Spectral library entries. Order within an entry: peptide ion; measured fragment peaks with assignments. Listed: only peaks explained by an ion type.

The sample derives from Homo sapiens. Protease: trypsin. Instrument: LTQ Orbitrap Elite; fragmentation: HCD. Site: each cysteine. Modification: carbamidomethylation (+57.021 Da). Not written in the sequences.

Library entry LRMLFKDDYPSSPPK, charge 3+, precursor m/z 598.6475
<peaks>
- 120.081 : 351 (imm. F)
- 129.102 : 912 (y1-H2O)
- 130.086 : 130 (y1-NH3)
- 136.075 : 421 (imm. Y)
- 147.112 : 169 (y1)
- 185.091 : 124 (PS internal)
- 226.155 : 119 (y2-H2O)
- 244.165 : 438 (y2)
- 253.164 : 118 (b2-NH3)
- 306.670 : 233 (y6++)
- 323.206 : 89 (y3-H2O)
- 341.219 : 1000 (y3)
- 428.250 : 126 (y4)
- 443.753 : 92 (b7-H2O++)
- 452.756 : 274 (b7++)
- 510.272 : 289 (b8++)
- 514.319 : 297 (b4)
- 515.288 : 164 (y5)
- 591.802 : 209 (b9++)
- 612.336 : 814 (y6)
- 633.388 : 305 (a5)
- 661.385 : 629 (b5)
- 718.347 : 102 (b12-H2O++)
- 718.851 : 150 (b12-NH3++)
- 775.401 : 189 (y7)
- 789.493 : 128 (b6)
- 890.425 : 126 (y8)
- 904.500 : 99 (b7)
- 1005.446 : 181 (y9)
- 1019.528 : 203 (b8)
</peaks>
Certainty: 0.99

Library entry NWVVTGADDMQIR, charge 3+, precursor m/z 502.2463
<peaks>
- 159.092 : 313 (imm. W)
- 175.117 : 437 (y1)
- 231.062 : 155 (DD internal)
- 271.176 : 174 (y2-NH3)
- 273.133 : 572 (a2)
- 288.202 : 755 (y2)
- 301.128 : 451 (b2)
- 399.235 : 216 (y3-NH3)
- 400.196 : 568 (b3)
- 416.259 : 882 (y3)
- 547.302 : 1000 (y4)
- 662.330 : 628 (y5)
- 777.351 : 728 (y6)
- 905.415 : 226 (y8)
</peaks>
Certainty: 0.99

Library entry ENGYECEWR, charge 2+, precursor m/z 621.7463
<peaks>
- 136.075 : 688 (imm. Y)
- 159.091 : 47 (imm. W)
- 175.119 : 304 (y1)
- 216.098 : 49 (a2)
- 226.082 : 316 (b2-H2O)
- 227.064 : 46 (b2-NH3)
- 244.095 : 61 (b2)
- 283.103 : 113 (b3-H2O)
- 290.078 : 52 (EC internal)
- 301.116 : 64 (b3)
- 344.170 : 74 (y2-NH3)
- 361.198 : 381 (y2)
- 490.240 : 208 (y3)
- 633.249 : 51 (y4-NH3)
- 650.271 : 798 (y4)
- 761.302 : 311 (y5-H2O)
- 779.313 : 1000 (y5)
- 942.377 : 218 (y6)
- 999.398 : 621 (y7)
</peaks>
Certainty: 0.99

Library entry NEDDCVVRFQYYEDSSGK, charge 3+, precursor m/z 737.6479
<peaks>
- 129.102 : 443 (y1-H2O)
- 130.086 : 210 (y1-NH3)
- 136.075 : 505 (imm. Y)
- 147.113 : 256 (y1)
- 186.123 : 187 (y2-H2O)
- 204.135 : 481 (y2)
- 216.099 : 992 (a2)
- 226.082 : 367 (b2-H2O)
- 227.065 : 200 (b2-NH3)
- 244.093 : 514 (b2)
- 291.165 : 614 (y3)
- 342.095 : 154 (b3-NH3)
- 378.198 : 763 (y4)
- 493.226 : 523 (y5)
- 622.267 : 403 (y6)
- 690.317 : 634 (y11++)
- 739.844 : 705 (y12++)
- 785.332 : 576 (y7)
- 789.381 : 357 (y13++)
- 869.395 : 455 (y14++)
- 926.908 : 555 (y15++)
- 948.400 : 446 (y8)
- 975.924 : 218 (y16-NH3++)
- 984.425 : 1000 (y16++)
- 1223.508 : 164 (y10)
</peaks>
Certainty: 0.99